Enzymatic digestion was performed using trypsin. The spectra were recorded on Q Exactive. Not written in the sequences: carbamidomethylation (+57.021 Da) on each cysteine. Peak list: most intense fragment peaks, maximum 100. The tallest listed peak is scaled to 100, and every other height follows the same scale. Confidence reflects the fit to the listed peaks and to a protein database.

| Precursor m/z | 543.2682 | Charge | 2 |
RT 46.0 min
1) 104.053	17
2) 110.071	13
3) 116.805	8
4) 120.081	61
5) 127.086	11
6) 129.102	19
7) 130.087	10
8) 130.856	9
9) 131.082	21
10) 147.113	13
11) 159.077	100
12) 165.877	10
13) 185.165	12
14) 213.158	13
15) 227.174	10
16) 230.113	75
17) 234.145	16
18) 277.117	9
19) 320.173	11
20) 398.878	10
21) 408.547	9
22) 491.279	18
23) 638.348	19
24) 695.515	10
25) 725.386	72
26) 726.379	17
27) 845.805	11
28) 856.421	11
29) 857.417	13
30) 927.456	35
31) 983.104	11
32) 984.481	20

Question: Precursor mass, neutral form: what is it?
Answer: By the relation M = (m/z − 1.00728) × 2, M is 1084.522 Da.

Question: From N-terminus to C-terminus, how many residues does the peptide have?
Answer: A total of 11 residues.

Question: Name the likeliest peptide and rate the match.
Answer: TGAMSFGSLSK
Confidence in the match: firm

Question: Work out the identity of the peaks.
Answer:
  147.113 y1 +K
  234.145 y2 +S
  491.279 y5 +GSL
  638.348 y6 +F
  725.386 y7 +S
  856.421 y8 +M
  927.456 y9 +A
  984.481 y10 +G
  159.077 b2 +TG
  230.113 b3 +A
  129.102 y1-H2O
  130.087 y1-NH3
  131.082 a2
  104.053 imm M
  120.081 imm F

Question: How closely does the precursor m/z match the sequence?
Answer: Error -0.4 ppm vs. calculated m/z 543.2684.

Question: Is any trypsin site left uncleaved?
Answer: None.